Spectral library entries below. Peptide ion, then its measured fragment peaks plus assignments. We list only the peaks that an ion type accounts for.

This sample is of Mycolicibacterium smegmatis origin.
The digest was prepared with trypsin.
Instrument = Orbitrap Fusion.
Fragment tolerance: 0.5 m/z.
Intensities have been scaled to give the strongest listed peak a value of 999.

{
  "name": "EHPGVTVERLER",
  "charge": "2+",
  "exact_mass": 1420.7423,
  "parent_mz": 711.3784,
  "peaks": [[578.48, 999, "y10^2"], [702.60, 985, "precursor-18^2"], [267.10, 766, "b2"], [646.97, 636, "y11^2"], [1155.77, 493, "y10"], [249.01, 412, "b2-18"], [175.10, 397, "y1"], [1156.81, 142, "y10 M+1"], [1247.63, 119, "b11"], [239.21, 110, "a2"], [902.53, 105, "y7"], [421.26, 87, "b4"], [1041.63, 79, "y9-17"], [1058.71, 77, "y9"], [573.31, 68, "y4"], [1248.77, 57, "b11 M+1"], [621.32, 54, "b6"], [520.38, 51, "b5"], [1137.71, 51, "y10-18"], [885.42, 49, "y7-17"], [555.39, 46, "y4-18"], [304.27, 43, "y2"], [364.14, 42, "b3"]]
}
Match confidence: 99%

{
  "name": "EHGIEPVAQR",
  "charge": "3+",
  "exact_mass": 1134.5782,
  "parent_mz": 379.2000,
  "peaks": [[374.26, 999, "y3"], [175.11, 757, "y1"], [324.14, 507, "b3"], [267.10, 455, "b2"], [473.31, 281, "y4"], [303.30, 263, "y2"], [249.09, 244, "b2-18"], [158.07, 202, "y1-17"], [566.25, 199, "b5"], [375.24, 194, "y3 M+1"], [306.09, 176, "b3-18"], [437.21, 157, "b4"], [409.27, 132, "a4"], [570.38, 123, "y5"], [357.18, 81, "y3-17"], [157.16, 78, "y1-18"], [567.32, 72, "b5 M+1"], [571.30, 60, "y5 M+1"]]
}
Match confidence: 99%